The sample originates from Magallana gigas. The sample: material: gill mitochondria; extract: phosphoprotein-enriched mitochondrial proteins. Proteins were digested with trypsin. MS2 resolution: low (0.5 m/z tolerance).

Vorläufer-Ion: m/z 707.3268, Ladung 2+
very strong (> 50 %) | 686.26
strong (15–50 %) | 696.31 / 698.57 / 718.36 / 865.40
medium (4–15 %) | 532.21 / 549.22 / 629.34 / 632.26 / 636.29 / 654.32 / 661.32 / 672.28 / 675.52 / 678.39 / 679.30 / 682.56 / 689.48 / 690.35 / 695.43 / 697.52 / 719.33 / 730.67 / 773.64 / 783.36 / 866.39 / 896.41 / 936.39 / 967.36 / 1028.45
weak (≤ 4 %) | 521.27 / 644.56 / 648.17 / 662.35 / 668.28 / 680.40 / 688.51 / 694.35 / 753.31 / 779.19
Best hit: GVNDYFGPM[+15.9949]EIR
Estimated confidence: very strong, 99%
Alternatives: none
Mods: oxidation on M9; Chemical formula: C62H92N16O20S; Theoretical neutral mass: 1412.6395 Da; Error: -0.3 ppm; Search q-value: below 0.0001; Order not fixed by the main ion series: G1-V2, N3-D4, P8-R12
Peaks accounted for:
521.27,a(5)
532.21,b(5)-NH3
549.22,b(5)
629.34,y(10)++
661.32,y(5)
662.35,y(5) isotope
668.28,a(6)
679.30,b(6)-NH3
696.31,b(6)
698.57,prec-H2O++
718.36,y(6)
719.33,y(6) isotope
753.31,b(7)
865.40,y(7)
866.39,y(7) isotope
1028.45,y(8)